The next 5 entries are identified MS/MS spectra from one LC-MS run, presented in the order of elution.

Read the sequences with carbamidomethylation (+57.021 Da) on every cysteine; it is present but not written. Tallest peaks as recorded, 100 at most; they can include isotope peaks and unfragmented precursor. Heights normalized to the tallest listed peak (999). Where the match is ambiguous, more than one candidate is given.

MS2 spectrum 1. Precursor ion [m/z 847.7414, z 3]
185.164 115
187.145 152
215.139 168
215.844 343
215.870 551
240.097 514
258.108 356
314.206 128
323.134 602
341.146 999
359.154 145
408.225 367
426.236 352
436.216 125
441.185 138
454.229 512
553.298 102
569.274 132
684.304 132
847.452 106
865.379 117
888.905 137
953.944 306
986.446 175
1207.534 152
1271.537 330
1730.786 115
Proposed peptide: EQTIVIQSNSGLTDEEIDKM(+15.99)M(+15.99)K [strong]
Precursor mass error: +1.5 ppm | Observed mass: 2540.202 Da
Peaks accounted for:
ion	m/z
internal TI-CO	187.145
internal TI	215.139
b2-H2O	240.097
b2	258.108
internal TIV	314.206
b3-H2O	341.146
b3	359.154
y3	441.185
b4-H2O	454.229
b5-H2O	553.298
y4	569.274
y5	684.304
y15^2+	865.379
y10	1271.537

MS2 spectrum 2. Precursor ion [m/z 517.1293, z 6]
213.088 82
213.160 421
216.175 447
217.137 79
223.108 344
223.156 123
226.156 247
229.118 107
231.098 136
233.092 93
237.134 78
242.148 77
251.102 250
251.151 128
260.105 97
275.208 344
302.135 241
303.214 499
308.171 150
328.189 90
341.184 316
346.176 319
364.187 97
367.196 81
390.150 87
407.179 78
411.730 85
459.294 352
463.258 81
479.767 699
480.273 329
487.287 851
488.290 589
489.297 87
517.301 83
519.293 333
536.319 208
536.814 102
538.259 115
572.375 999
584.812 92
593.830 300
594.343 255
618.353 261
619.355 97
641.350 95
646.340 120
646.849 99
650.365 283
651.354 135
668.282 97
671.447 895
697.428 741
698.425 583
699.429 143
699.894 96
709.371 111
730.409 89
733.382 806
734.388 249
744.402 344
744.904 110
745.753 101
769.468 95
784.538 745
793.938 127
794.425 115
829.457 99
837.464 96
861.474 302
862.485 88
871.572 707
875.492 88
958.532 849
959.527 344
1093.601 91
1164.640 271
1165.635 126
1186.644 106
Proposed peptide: IVTEAVHIATTGRPGPVVIDLPKDVSEKR [strong]
Precursor mass error: +0.8 ppm | Observed mass: 3096.732 Da
Peaks accounted for:
ion	m/z
b2	213.160
internal TEA	302.135
y2	303.214
internal AVH	308.171
internal VID	328.189
internal PKD	341.184
y6^2+	367.196
y8^2+	479.767
y8^2+ isotope	480.273
y4	519.293
y9^2+	536.319
y10-H2O^2+	584.812
y10^2+	593.830
y5	618.353
y5 isotope	619.355
y11-H2O^2+	641.350
y11^2+	650.365
y12^2+	699.894
y6	733.382
y6 isotope	734.388
y21^3+	745.753
y7	861.474
y7 isotope	862.485
y8	958.532
y8 isotope	959.527
y10	1186.644

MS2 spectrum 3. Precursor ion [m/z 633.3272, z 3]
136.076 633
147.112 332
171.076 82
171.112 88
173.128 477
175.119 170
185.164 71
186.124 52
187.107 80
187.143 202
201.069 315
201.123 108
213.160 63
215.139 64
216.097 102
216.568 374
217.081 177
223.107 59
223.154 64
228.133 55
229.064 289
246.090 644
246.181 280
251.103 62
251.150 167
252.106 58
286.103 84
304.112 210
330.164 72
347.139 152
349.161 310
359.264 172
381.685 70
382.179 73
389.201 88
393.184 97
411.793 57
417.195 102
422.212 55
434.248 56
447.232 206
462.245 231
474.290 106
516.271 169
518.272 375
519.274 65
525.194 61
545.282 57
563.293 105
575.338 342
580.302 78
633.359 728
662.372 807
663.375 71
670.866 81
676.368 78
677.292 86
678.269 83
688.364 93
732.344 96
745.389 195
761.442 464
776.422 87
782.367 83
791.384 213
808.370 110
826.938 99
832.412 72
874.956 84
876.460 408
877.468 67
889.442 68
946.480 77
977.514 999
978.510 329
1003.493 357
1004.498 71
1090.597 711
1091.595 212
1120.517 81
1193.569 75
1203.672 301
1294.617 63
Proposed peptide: MNTPNHLITDVSTDLVK [very strong]
Precursor mass error: -0.9 ppm | Observed mass: 1896.960 Da
Peaks accounted for:
ion	m/z
y1	147.112
internal LV-CO	185.164
internal VS	187.107
internal IT-CO	187.143
internal LV	213.160
internal IT	215.139
internal NT	216.097
internal TD	217.081
internal HL-CO	223.154
b2-NH3	229.064
b2	246.090
y2	246.181
internal HL	251.150
internal NH	252.106
internal STD-H2O	286.103
internal STD	304.112
internal ITD	330.164
b3	347.139
internal PNH	349.161
y3	359.264
internal STDL	417.195
internal PNHL	462.245
y4	474.290
y5	575.338
y6	662.372
y6 isotope	663.375
y12^2+	670.866
b6-NH3	678.269
y7	761.442
y14^2+	776.422
b7	808.370
y15^2+	826.938
y16-H2O^2+	874.956
y8	876.460
y8 isotope	877.468
y9	977.514
y9 isotope	978.510
y10	1090.597
y10 isotope	1091.595
b10-NH3	1120.517
y11	1203.672

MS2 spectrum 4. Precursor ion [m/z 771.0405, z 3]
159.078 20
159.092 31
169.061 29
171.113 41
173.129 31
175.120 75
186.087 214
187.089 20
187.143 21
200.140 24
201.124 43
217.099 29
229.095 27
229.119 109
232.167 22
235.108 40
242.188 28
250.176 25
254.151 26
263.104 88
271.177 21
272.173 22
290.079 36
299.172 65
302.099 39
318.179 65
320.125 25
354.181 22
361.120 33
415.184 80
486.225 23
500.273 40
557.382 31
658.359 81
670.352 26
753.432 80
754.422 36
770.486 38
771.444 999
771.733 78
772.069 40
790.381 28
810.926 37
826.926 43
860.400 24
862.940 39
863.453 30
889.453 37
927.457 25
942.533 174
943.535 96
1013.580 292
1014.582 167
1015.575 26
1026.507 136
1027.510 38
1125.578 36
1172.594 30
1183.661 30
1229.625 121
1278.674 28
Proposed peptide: ANICEAGLDELVHVQQANAMK [strong]
Precursor mass error: -4.3 ppm | Observed mass: 2310.100 Da
Peaks accounted for:
ion	m/z
b2-NH3	169.061
b2	186.087
b2 isotope	187.089
a3	271.177
b3	299.172
internal GLDE	415.184
y7	790.381
y15^2+	826.926
y8	889.453
y9	1026.507
y9 isotope	1027.510
y10	1125.578

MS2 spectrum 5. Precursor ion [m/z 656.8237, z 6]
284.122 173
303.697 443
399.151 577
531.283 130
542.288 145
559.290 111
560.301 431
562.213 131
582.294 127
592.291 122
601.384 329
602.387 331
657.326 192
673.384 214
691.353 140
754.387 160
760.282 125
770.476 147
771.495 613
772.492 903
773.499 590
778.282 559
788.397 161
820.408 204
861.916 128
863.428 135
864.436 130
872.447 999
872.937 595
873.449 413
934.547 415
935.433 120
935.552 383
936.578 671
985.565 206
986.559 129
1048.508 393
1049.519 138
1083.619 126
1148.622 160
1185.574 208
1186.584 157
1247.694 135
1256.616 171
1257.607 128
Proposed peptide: KGSVTSIQAIYVPADDYTDPAPATAFAHLDSTTNLER [strong]
Precursor mass error: -6.1 ppm | Observed mass: 3934.899 Da
Peaks accounted for:
ion	m/z
internal PAD	284.122
internal PADD	399.151
y4	531.283
b6-H2O	542.288
b6	560.301
internal PADDY	562.213
b7	673.384
y14^2+	788.397
y7	820.408
y16-H2O^2+	863.428
y16^2+	872.447
y8	935.433
b10	985.565
y9	1048.508
y9 isotope	1049.519
b11	1148.622
y10	1185.574
y10 isotope	1186.584
b12	1247.694
y11	1256.616

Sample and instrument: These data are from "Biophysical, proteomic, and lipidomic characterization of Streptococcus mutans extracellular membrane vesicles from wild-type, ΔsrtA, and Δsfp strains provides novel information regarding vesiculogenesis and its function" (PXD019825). The analysed material came from Streptococcus mutans serotype C. Sample conditions: material: cytoplasmic membrane; medium: Terleckyj defined medium; genotype: srtA deletion. Protease used: trypsin. MS used: Q Exactive HF.